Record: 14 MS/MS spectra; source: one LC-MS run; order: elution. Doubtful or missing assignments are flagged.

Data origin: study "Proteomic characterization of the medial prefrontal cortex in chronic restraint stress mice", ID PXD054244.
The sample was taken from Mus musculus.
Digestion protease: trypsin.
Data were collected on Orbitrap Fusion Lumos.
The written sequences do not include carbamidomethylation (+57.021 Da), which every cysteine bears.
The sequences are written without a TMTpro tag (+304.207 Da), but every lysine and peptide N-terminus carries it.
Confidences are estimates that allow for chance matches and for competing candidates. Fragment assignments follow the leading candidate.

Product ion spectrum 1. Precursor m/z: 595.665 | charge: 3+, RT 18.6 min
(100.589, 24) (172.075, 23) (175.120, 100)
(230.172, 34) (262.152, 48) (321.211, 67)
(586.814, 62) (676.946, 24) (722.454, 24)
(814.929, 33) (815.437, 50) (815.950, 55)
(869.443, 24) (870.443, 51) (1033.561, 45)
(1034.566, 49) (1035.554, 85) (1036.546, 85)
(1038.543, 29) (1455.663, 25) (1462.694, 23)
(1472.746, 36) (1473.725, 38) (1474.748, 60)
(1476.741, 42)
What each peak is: none
Assignment: none found

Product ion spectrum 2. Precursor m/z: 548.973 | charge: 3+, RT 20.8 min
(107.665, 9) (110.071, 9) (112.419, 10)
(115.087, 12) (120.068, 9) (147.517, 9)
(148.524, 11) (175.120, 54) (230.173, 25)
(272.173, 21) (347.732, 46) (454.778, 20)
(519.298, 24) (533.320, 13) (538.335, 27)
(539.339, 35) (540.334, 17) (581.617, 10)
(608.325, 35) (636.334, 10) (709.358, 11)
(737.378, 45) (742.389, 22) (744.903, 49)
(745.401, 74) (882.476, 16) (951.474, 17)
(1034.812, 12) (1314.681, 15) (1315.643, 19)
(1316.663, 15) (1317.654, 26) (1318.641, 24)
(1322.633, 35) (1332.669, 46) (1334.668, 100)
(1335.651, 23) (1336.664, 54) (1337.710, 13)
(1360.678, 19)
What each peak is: y_1+ +R 175.120, y_3++ +SK 347.732, y_5++ +VD 454.778, y_6++ +E 519.298, b_3+ +STD 608.325, b_4+ +E 737.378, b_6+ +VD 951.474
Assignment: STDEVDSKR
Est. probability: 25%
Lower-ranked matches: other (prob. 75%)

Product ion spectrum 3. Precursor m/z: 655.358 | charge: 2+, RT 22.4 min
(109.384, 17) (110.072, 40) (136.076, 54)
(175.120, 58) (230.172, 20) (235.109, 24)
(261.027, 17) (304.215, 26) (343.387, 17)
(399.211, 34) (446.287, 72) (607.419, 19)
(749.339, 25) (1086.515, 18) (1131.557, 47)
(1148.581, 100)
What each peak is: none
Assignment: unidentified

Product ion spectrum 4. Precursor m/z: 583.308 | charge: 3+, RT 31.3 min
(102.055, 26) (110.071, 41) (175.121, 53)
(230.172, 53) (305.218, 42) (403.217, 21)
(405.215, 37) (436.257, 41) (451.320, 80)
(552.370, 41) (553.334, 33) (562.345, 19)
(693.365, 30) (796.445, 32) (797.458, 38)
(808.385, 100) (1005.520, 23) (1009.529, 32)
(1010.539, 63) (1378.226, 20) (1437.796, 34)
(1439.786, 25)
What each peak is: none
Assignment: no peptide assigned

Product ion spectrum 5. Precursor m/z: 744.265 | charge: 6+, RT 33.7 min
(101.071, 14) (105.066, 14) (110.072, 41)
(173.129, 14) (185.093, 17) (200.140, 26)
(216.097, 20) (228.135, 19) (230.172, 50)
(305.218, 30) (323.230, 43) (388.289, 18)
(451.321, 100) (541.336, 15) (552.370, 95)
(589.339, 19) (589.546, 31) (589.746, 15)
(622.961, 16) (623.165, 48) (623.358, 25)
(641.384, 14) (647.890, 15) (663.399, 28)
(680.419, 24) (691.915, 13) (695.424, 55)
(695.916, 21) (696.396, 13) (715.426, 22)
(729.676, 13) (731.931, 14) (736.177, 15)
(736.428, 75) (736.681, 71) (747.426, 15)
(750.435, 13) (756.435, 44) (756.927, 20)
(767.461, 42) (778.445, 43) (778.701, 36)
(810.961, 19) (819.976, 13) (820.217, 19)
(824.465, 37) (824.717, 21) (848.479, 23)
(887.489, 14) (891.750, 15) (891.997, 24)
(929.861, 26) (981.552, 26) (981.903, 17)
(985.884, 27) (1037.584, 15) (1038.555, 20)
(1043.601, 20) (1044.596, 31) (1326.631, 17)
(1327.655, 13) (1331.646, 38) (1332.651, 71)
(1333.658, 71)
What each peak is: none
Assignment: unknown

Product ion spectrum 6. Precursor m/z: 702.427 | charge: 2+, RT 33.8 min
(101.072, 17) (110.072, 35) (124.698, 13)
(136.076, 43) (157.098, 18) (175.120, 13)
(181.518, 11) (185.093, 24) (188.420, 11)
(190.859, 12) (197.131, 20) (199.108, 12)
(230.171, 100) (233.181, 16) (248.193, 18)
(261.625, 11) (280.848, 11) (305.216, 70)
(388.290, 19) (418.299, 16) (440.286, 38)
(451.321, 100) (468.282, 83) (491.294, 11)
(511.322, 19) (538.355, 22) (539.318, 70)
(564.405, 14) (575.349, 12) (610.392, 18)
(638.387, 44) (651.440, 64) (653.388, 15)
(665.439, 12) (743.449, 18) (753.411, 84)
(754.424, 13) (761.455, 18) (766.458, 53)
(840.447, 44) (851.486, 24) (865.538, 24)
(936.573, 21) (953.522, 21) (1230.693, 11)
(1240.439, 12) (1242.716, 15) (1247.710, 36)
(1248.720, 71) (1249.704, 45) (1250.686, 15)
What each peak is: y_1+ +K 451.321, y_2+ +I 564.405, y_3+ +S 651.440, y_4+ +D 766.458, y_6+ +LG 936.573, b_1+ +Y 468.282, b_3+ +LG 638.387, b_4+ +D 753.411, b_5+ +S 840.447, b_6+ +I 953.522, a_1+ 440.286, a_3+ 610.392, Y immonium 136.076, intact tag 305.216
Assignment: YLGDSIK
Est. probability: 60%
Lower-ranked matches: other (prob. 40%)

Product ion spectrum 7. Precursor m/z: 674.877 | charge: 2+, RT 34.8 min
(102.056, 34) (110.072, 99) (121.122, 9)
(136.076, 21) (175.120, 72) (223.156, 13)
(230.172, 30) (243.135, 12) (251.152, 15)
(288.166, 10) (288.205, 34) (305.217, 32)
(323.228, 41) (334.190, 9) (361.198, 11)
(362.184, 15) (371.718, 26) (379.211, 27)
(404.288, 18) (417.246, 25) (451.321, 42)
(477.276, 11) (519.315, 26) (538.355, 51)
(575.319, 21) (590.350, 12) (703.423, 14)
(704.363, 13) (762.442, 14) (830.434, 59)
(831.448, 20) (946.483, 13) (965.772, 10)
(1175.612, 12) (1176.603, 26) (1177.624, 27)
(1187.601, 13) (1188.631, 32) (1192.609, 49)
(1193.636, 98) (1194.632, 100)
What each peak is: y_1+ +R 175.120, y_2+ +I 288.205, y_3+ +E 417.246, y_7+ 830.434, b_1+ +V 404.288, b_2+ +D 519.315, b_3+ +A 590.350, b_4+ +L 703.423, E immonium 102.056, intact tag 305.217
Assignment: VDALNDEIR
Est. probability: 90%
Calculated monoisotopic mass: 1347.7319 Da; Protein match: Structural maintenance of chromosomes protein 3 (Smc3, Q9CW03)

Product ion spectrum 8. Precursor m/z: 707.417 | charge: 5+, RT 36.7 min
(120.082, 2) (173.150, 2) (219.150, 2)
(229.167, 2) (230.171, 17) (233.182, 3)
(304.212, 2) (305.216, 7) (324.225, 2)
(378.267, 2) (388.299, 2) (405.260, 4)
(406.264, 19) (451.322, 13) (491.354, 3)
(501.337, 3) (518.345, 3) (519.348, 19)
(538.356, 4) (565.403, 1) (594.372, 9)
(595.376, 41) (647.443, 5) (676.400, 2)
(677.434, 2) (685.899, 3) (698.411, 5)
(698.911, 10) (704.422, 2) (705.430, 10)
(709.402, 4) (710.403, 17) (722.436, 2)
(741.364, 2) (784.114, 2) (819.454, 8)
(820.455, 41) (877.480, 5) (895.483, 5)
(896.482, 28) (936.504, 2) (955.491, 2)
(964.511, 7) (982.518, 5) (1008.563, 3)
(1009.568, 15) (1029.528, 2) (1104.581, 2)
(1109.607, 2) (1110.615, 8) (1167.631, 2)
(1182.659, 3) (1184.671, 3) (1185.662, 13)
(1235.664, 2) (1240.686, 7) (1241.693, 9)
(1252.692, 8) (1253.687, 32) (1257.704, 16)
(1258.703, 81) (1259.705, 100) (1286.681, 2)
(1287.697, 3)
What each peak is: none
Assignment: none found
A peptide near this m/z would explain some peaks: TIWDGSK/2 at m/z 707.92, with y_1+ 451.322, b_2+ 519.348, y_2+ 538.356, y_3+ 595.376, b_3+ 705.430, y_4+ 710.403, b_4+ 820.455, y_5+ 896.482, b_6+ 964.511, y_6+ 1009.568

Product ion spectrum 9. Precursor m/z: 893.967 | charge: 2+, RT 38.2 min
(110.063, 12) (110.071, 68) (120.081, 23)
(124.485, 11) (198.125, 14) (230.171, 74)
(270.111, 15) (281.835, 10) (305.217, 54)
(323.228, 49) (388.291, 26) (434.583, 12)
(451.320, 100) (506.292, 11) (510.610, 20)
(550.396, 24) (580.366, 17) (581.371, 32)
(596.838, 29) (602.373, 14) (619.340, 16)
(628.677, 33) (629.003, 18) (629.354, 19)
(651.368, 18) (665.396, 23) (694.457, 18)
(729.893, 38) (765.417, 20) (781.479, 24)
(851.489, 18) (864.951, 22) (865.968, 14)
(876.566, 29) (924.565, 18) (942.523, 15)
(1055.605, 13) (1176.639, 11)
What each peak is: none
Assignment: no reliable match

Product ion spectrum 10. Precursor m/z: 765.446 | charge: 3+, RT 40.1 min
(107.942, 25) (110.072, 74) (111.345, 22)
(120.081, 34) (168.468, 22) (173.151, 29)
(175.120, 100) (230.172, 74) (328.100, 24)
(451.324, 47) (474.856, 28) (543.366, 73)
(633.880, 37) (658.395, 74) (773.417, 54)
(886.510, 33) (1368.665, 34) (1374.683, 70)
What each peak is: none
Assignment: no peptide assigned

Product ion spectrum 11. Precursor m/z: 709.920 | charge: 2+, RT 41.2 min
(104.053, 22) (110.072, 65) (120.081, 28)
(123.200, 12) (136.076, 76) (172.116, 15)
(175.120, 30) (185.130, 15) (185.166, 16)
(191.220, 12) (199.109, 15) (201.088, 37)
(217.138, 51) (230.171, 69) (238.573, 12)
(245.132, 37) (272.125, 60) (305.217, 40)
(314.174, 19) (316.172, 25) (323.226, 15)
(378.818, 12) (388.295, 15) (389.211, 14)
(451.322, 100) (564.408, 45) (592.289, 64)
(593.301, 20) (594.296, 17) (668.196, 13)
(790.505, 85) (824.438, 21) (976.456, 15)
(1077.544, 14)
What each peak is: none
Assignment: no peptide assigned

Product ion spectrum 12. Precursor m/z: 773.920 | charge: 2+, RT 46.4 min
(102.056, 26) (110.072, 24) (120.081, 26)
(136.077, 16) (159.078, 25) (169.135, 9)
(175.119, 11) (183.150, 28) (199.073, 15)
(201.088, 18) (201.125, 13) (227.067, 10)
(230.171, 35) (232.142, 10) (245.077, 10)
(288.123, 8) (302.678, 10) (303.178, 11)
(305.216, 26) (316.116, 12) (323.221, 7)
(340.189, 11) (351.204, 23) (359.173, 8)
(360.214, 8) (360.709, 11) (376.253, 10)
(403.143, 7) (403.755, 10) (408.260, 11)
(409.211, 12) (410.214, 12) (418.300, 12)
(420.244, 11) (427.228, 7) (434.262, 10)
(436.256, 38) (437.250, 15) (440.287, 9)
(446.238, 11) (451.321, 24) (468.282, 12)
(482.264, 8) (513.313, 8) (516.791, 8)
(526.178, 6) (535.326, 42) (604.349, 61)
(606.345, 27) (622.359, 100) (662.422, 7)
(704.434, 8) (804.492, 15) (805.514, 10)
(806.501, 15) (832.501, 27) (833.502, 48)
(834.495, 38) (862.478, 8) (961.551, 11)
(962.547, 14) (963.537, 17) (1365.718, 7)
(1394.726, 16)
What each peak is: none
Assignment: none found

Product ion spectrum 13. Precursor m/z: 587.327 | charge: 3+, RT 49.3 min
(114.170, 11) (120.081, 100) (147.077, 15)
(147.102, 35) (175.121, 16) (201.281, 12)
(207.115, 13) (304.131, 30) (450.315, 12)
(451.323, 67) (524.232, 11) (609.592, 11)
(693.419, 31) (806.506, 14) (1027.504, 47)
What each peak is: none
Assignment: unknown

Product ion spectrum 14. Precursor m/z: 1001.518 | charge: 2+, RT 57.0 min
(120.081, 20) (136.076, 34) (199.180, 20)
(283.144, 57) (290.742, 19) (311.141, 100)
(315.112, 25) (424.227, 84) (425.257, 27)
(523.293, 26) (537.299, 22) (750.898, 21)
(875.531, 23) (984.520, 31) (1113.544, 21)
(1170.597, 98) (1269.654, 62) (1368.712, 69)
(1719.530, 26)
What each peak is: y_5+ 984.520, y_6+ +W 1170.597, y_7+ +V 1269.654
Assignment: MAEPVWRCGCK
Est. probability: 35%
Lower-ranked matches: other (prob. 65%)